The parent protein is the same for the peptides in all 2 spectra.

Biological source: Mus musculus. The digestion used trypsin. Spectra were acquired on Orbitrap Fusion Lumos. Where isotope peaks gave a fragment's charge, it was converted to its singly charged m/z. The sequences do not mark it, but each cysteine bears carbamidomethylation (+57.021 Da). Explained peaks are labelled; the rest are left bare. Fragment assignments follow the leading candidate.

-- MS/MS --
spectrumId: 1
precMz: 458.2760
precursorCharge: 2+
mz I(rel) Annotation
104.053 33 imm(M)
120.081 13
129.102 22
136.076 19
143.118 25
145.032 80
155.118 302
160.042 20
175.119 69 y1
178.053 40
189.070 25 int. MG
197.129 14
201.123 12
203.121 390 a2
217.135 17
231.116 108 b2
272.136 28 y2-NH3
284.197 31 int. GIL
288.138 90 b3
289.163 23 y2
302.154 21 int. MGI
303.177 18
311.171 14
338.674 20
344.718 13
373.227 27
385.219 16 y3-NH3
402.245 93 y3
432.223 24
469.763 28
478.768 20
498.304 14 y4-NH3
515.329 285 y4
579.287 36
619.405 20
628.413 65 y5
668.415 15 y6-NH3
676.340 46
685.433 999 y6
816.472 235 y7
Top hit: VMGILINR
Estimated confidence: 99%

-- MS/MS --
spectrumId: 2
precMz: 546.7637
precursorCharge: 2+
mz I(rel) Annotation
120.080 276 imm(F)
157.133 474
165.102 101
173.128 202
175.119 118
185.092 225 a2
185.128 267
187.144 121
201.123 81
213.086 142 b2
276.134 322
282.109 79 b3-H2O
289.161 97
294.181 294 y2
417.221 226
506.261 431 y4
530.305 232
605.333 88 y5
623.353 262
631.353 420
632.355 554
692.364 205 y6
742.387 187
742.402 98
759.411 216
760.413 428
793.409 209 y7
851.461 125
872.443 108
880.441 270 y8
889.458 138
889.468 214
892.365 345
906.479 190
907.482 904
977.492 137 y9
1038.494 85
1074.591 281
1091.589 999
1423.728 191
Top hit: DPSTSVPDFK
Estimated confidence: 99%

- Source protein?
  Serine/threonine-protein phosphatase 6 regulatory subunit 1 (Ppp6r1, Q7TSI3).

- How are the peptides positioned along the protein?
  VMGILINR (127-134), DPSTSVPDFK (804-813).

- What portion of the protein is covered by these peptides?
  Out of 856 residues, 18; that is 2%.